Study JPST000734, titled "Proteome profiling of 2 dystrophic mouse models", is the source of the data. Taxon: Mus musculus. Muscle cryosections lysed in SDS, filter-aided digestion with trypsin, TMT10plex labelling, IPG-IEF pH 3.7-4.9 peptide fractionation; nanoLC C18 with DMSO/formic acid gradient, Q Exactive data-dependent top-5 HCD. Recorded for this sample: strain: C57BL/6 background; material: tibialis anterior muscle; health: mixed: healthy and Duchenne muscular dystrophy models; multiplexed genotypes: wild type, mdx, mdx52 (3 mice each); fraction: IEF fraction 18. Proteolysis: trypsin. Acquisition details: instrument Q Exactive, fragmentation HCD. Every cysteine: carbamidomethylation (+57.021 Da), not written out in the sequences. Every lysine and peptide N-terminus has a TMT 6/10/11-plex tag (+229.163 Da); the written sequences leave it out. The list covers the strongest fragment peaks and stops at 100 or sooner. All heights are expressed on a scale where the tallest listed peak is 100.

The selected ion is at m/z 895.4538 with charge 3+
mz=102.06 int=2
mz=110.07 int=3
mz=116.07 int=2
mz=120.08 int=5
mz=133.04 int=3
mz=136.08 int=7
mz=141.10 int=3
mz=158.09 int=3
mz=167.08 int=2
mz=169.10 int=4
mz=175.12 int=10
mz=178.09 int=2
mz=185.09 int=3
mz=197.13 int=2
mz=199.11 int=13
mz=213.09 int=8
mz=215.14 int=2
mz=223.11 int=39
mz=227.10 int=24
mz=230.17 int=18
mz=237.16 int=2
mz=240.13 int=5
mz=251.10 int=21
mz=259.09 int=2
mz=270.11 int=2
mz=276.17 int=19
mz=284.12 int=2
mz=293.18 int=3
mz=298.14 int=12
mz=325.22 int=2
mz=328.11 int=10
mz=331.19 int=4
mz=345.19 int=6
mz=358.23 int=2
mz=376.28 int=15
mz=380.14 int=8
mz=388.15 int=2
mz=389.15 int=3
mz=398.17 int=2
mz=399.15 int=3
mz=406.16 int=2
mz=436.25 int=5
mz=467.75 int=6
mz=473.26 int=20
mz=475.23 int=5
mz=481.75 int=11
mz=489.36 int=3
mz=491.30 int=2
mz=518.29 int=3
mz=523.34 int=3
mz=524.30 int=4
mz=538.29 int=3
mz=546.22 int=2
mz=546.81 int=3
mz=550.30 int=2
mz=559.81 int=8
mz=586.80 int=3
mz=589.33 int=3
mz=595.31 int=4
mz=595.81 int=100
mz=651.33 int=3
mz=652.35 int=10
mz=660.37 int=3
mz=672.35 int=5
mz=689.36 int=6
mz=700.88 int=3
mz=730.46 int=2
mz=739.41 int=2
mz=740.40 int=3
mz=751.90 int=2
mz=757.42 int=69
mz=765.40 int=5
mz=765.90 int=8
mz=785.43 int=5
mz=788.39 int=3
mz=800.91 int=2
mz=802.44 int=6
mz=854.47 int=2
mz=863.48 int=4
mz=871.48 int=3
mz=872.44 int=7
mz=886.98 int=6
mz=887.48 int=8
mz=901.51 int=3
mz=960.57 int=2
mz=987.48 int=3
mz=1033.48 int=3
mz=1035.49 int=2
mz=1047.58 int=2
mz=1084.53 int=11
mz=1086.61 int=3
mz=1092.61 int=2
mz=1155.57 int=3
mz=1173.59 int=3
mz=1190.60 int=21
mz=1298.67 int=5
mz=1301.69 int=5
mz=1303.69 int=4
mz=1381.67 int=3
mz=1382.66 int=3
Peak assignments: 175.12 -> y1 +R | 276.17 -> y2 +T | 518.29 -> y4 +LE | 589.33 -> y5 +A | 660.37 -> y6 +A | 757.42 -> y7 +P | 872.44 -> y8 +D | 987.48 -> y9 +D | 1084.53 -> y10 +P | 1155.57 -> y11 +A | 1381.67 -> y13 +PE | 237.16 -> b2^2 +SR | 345.19 -> b4^2 +SE | 481.75 -> b6^2 +LC | 538.29 -> b7^2 +L | 1190.60 -> b8 +D | 595.81 -> b8^2 | 1303.69 -> b9 +L | 652.35 -> b9^2 | 700.88 -> b10^2 +P | 765.40 -> b11^2 +E | 800.91 -> b12^2 +A | 158.09 -> y1-NH3 | 739.41 -> y7-H2O | 740.40 -> y7-NH3 | 672.35 -> b4-NH3 | 785.43 -> b5-NH3 | 1173.59 -> b8-NH3 | 586.80 -> b8-H2O^2 | 141.10 -> int. AP-CO | 169.10 -> int. AP | 185.09 -> int. PD-CO | 199.11 -> int. PE-CO | 213.09 -> int. PD | 227.10 -> int. PE | 240.13 -> int. PAA | 284.12 -> int. APD | 298.14 -> int. PEA | 328.11 -> int. PDD | 389.15 -> int. CLD | 399.15 -> int. APDD | 102.06 -> imm E | 133.04 -> imm C(cam) | 230.17 -> tag ion | 765.90 -> b11^2 13C
ID: SRSELCLDLPEAPDDPAALETR
Assignment confidence: 0.99
PTMs: only the fixed ones
Formula: C110[13C]4H187N30[15N]O41S
Mass error: +2.6 ppm
Matched intensity: 62%
Bonds covered: 17 of 21
Protein: KN motif and ankyrin repeat domain-containing protein 2 (Kank2, Q8BX02)
Organism: Mus musculus
Order taken from the database: S1-R2, S3-E4, L5-C6, L19-E20